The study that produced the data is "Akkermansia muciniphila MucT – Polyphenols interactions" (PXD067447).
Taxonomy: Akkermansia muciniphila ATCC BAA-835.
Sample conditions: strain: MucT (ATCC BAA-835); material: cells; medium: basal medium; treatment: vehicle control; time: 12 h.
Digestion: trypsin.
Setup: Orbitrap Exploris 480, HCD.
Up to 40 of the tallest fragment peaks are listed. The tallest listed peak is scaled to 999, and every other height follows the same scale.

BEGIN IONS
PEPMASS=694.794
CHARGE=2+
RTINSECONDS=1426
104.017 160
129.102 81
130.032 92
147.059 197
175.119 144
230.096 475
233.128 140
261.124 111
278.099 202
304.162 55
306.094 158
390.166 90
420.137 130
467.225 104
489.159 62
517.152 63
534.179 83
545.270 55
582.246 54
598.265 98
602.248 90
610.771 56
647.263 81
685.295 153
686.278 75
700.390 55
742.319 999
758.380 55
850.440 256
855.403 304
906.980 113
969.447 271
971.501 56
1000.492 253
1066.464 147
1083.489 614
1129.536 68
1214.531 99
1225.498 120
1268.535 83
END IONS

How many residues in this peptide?
The peptide is 11 residues long.

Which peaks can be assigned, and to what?
175.12 = y1, 304.16 = y2, 467.23 = y3, 598.27 = y4, 685.30 = y5, 742.32 = y6, 855.40 = y7, 969.45 = y8, 1083.49 = y9, 1214.53 = y10, 306.09 = b2, 420.14 = b3, 534.18 = b4, 647.26 = b5, 1066.46 = y9-NH3, 517.15 = b4-NH3, 147.06 = a1, 278.10 = a2, 686.28 = p-NH3^2

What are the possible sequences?
C[+71.0371]MNNLGSMYER - 90%

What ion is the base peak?
The peak at m/z 742.319 is y6: the last 6 residues (GSMYER), charge 1+.

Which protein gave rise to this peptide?
Sel1 domain protein repeat-containing protein (Amuc_2163, B2UPU2), residues 868 to 878.